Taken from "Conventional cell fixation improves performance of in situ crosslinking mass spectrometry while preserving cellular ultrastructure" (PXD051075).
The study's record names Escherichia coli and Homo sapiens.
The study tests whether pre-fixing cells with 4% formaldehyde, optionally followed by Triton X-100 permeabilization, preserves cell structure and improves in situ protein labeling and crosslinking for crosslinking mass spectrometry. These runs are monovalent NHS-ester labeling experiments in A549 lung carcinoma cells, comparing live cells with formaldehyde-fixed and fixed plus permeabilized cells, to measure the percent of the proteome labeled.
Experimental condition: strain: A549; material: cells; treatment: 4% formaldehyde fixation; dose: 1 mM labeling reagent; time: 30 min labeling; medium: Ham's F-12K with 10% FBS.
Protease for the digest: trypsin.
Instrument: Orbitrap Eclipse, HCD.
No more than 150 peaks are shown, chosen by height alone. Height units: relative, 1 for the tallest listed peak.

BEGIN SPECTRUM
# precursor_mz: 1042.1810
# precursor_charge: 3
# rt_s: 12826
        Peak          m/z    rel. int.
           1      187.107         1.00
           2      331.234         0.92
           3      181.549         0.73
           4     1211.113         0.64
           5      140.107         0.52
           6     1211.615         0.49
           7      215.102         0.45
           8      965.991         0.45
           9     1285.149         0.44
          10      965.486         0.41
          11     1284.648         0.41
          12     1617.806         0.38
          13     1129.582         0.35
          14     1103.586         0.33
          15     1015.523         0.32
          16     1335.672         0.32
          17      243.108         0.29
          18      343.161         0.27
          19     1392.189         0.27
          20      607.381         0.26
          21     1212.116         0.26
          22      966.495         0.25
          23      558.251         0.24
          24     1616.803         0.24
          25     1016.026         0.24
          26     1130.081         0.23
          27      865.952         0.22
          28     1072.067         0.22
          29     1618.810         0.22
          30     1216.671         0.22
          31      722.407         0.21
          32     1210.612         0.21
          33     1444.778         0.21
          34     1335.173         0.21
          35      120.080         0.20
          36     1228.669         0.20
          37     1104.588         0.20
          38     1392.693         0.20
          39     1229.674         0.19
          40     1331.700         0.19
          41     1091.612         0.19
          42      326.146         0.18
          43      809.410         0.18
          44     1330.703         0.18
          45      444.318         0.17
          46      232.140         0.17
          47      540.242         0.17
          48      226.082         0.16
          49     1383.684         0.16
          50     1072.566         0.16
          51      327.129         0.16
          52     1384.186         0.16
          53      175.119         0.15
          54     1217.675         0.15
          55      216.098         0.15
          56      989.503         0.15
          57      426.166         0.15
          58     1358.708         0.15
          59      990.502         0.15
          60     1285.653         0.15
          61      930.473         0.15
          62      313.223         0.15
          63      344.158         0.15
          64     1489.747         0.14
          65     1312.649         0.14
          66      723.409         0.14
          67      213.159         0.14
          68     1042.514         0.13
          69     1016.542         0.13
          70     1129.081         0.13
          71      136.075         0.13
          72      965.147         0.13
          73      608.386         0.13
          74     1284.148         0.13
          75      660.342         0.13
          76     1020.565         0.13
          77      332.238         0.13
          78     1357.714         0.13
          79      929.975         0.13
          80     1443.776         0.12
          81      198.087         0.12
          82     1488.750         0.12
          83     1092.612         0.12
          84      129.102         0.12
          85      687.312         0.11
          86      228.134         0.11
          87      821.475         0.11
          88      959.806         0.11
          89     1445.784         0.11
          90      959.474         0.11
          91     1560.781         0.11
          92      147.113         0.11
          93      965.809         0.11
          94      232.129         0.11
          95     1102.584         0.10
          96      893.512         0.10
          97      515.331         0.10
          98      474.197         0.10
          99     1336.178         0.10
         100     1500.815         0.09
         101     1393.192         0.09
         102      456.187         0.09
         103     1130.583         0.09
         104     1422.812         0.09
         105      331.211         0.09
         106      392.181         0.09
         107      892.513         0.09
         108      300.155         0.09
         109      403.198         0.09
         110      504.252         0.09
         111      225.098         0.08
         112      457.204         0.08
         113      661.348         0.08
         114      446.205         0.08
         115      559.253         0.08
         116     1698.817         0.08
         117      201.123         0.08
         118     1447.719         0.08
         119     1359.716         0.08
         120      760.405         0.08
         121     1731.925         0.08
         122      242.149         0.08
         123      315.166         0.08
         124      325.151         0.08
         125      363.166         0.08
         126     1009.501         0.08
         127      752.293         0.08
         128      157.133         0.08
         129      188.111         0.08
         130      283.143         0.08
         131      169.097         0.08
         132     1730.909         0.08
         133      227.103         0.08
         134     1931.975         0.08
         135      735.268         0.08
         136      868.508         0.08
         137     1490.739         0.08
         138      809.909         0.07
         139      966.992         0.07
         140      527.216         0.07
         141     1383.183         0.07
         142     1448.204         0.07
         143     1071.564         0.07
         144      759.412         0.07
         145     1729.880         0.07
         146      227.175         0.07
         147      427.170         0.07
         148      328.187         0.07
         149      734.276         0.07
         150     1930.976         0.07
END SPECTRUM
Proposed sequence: DVQNTFYDIVAELGAMEHAQAVDYIK[Propionyl]K
Probability correct: 90%
Monoisotopic mass: 3123.5223 Da
Error: -0.4 ppm
Bonds covered: 23 of 26
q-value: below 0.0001
Protein: NADPH--cytochrome P450 reductase (POR, P16435)
Location: 638-664
Precursor neutral mass: 3123.521 Da
Peak labels: y1+ at 147.113 | y2+ at 331.234 | y3+ at 444.318 | y4+ at 607.381 | y5+ at 722.407 | y6+ at 821.475 | y7+ at 892.513 | y8+ at 1020.565 | y9+ at 1091.612 | y10+ at 1228.669 | y11+ at 1357.714 | y12+ at 1488.750 | y14+ at 1616.803 | y15+ at 1729.880 | y16++ at 929.975 | y17++ at 965.486 | y19++ at 1071.564 | y20++ at 1129.081 | y21++ at 1210.612 | y22++ at 1284.148 | b2+ at 215.102 | b3+ at 343.161 | b4+ at 457.204 | b5+ at 558.251 | y1-H2O+ at 129.102 | y2-H2O+ at 313.223 | y24-NH3++ at 1383.183 | b3-H2O+ at 325.151 | b5-H2O+ at 540.242 | b6-H2O+ at 687.312 | a2+ at 187.107 | a3+ at 315.166 | int(LGA) at 242.149 | int(VAE) at 300.155 | int(QNT-H2O) at 326.146 | int(DIV) at 328.187 | int(QNT) at 344.158 | int(NTF) at 363.166 | int(YDI) at 392.181 | int(FYD) at 426.166 | int(TFYD) at 527.216 | imm F at 120.080 | imm Y at 136.075 | a2+ M+1 at 188.111 | y2+ M+1 at 332.238 | int(FYD) M+1 at 427.170 | b5+ M+1 at 559.253 | y4+ M+1 at 608.386 | y5+ M+1 at 723.409 | y16++ M+1 at 930.473 | y17++ M+1 at 965.991 | y17++ M+2 at 966.495 | y17++ M+3 at 966.992 | y9+ M+1 at 1092.612 | y20++ M+1 at 1129.582 | y20++ M+2 at 1130.081 | y20++ M+3 at 1130.583 | y10+ M+1 at 1229.674 | y11+ M+1 at 1358.708 | y11+ M+2 at 1359.716 | y24-NH3++ M+1 at 1383.684 | y24-NH3++ M+2 at 1384.186 | y12+ M+1 at 1489.747 | y12+ M+2 at 1490.739 | y14+ M+1 at 1617.806 | y14+ M+2 at 1618.810